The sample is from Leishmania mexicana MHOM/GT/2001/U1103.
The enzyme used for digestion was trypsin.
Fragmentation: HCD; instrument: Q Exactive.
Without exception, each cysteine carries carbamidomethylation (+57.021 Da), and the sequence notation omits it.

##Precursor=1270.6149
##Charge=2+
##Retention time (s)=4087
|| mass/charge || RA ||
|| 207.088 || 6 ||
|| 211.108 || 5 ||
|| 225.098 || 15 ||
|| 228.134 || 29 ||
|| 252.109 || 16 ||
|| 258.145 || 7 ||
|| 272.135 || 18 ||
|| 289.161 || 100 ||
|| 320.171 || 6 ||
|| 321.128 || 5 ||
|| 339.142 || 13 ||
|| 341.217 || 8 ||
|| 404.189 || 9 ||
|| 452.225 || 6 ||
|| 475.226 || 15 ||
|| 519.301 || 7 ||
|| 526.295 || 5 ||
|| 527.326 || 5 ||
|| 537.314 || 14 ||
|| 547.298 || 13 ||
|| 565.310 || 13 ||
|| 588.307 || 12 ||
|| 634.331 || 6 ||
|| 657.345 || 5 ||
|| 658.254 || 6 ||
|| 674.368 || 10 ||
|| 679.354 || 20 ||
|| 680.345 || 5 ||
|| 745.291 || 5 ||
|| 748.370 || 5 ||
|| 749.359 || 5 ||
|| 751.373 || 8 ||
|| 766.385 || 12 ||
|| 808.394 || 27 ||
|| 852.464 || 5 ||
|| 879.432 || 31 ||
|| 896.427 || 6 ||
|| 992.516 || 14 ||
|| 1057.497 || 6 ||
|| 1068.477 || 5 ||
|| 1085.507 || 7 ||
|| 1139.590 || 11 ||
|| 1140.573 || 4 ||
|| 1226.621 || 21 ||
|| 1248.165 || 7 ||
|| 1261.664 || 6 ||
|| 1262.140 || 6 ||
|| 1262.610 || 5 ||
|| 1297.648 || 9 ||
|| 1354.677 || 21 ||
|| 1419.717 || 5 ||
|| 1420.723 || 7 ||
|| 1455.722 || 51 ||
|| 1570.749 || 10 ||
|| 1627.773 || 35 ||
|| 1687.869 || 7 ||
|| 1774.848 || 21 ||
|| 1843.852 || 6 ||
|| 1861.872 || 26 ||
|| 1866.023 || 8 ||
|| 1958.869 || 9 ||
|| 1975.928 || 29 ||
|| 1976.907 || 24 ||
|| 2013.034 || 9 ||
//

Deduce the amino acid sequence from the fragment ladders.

The precursor has m/z 1270.6149 and charge 2+, which gives a neutral mass of 2539.215 Da.

y series (read from the C-terminus; start 19.018, water plus a proton):
y2 289.161: +270.143 = possibly N + R
y3 404.189: +115.028 = D
y4 475.226: +71.037 = A
y5 588.307: +113.081 = L/I
y6 751.373: +163.066 = Y
y7 808.394: +57.021 = G
y8 879.432: +71.038 = A
y9 992.516: +113.084 = L/I
y10 1139.590: +147.074 = F
y11 1226.621: +87.031 = S
y12 1297.648: +71.027 = A
y13 1354.677: +57.029 = G
y14 1455.722: +101.045 = T
y15 1570.749: +115.027 = D
y16 1627.773: +57.024 = G
y17 1774.848: +147.075 = F
y18 1861.872: +87.024 = S
y19 1975.928: +114.056 = N
From the end of the y ladder to the whole peptide (MH+): 564.29 = a gap, not read here

The b series goes from the N-terminus, and its starting value is a proton (1.007):
b2 228.134: +227.127 = possibly A + R, or L/I + N, or Q + V
b3 341.217: +113.083 = L/I
b5 565.310: +224.093 = possibly H + S
b6 679.354: +114.044 = N
b7 766.385: +87.031 = S
b 1085.507: +319.122 = a gap, not read here

What the steps support is {227.127}L{224.093}NSFGDTGASFLAGYLAD{270.143}; they leave the rest open. Read L as L or I.

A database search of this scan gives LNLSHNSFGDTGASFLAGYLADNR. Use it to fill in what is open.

227.127 = LN (calculated 227.127)
224.093 = SH (calculated 224.091)
270.143 = NR (calculated 270.144)
Peptide mass: 2539.209 Da (calculated).

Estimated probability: 0.99
Identified fragments:
- 207.09: internal SH-18
- 211.11: b2-17
- 225.10: internal SH
- 228.13: b2
- 252.11: internal HN
- 272.14: y2-17
- 289.16: y2
- 321.13: internal SHN-18
- 339.14: internal SHN
- 341.22: b3
- 404.19: y3
- 452.23: internal NLSH
- 475.23: y4
- 537.31: a5
- 547.30: b5-18
- 565.31: b5
- 588.31: y5
- 679.35: b6
- 748.37: b7-18
- 749.36: b7-17
- 751.37: y6
- 766.39: b7
- 808.39: y7
- 879.43: y8
- 896.43: b8-17
- 992.52: y9
- 1068.48: b10-17
- 1085.51: b10
- 1139.59: y10
- 1226.62: y11
- 1297.65: y12
- 1354.68: y13
- 1455.72: y14
- 1570.75: y15
- 1627.77: y16
- 1774.85: y17
- 1843.85: y18-18
- 1861.87: y18
- 1975.93: y19